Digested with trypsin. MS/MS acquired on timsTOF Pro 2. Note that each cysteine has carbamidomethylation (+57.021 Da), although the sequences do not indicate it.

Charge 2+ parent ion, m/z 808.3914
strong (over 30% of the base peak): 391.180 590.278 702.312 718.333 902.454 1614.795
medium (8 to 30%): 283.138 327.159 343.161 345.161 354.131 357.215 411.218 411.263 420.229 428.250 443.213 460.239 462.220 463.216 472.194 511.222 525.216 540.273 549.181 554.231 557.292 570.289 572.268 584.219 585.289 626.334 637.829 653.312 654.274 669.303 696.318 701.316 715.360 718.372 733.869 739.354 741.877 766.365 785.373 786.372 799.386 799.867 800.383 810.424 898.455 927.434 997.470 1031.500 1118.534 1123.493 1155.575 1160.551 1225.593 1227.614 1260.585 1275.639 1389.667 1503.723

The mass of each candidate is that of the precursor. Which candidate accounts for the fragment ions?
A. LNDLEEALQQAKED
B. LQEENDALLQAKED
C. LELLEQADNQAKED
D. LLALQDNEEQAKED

Answer: A, LNDLEEALQQAKED.

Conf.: 0.99
Peak annotations:
  391.18 y3
  462.22 y4
  590.28 y5
  718.33 y6
  902.45 y8
  1031.50 y9
  1160.55 y10
  343.16 b3
  585.29 b5
  785.37 b7
  898.46 b8
  1225.59 b11
  741.88 b13 2+
  572.27 y5-H2O
  701.32 y6-NH3
  443.21 y8-NH3 2+
  696.32 b6-H2O
  557.29 a5
  799.39 precursor-H2O 2+
  799.87 precursor-NH3 2+